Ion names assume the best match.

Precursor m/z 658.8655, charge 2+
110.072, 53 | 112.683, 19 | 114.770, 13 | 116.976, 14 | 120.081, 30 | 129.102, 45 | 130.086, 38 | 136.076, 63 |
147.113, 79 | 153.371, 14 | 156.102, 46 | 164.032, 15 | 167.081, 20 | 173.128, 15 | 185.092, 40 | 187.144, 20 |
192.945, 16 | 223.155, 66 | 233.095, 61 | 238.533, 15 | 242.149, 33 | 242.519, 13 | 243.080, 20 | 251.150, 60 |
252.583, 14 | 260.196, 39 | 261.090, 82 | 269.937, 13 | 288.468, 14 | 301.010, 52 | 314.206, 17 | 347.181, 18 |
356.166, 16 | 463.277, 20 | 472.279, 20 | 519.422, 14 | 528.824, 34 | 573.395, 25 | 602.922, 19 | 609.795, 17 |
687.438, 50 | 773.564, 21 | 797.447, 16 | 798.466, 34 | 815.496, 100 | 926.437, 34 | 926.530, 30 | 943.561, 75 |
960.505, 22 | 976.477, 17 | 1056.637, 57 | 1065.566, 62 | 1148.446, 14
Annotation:
* 147.11 = y1 +K
* 260.20 = y2 +L
* 573.40 = y4 +K[+72.0211]I
* 687.44 = y5 +N
* 815.50 = y6 +Q
* 943.56 = y7 +Q
* 472.28 = y7++
* 1056.64 = y8 +L
* 528.82 = y8++
* 261.09 = b2 +EM
* 129.10 = y1-H2O
* 130.09 = y1-NH3
* 798.47 = y6-NH3
* 926.53 = y7-NH3
* 243.08 = b2-H2O
* 356.17 = b3-H2O
* 926.44 = b7-H2O
* 233.10 = a2
* 242.15 = internal LQ
* 314.21 = internal K[+72.0211]I
Candidate sequences:
1. EMLQQNK[+72.0211]ILK: fairly high, 90%
Mods: lactylation on K7
Calculated mass: 1315.7170 Da
Matched intensity: 51%
Bond coverage: 7 of 9
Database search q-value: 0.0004
Precursor neutral mass: 1315.716 Da

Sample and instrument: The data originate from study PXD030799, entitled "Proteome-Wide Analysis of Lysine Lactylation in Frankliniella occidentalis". organism=Frankliniella sp. BIOUG14947-G11. Protease for the digest: trypsin. Instrument = Q Exactive HF; fragmentation = HCD.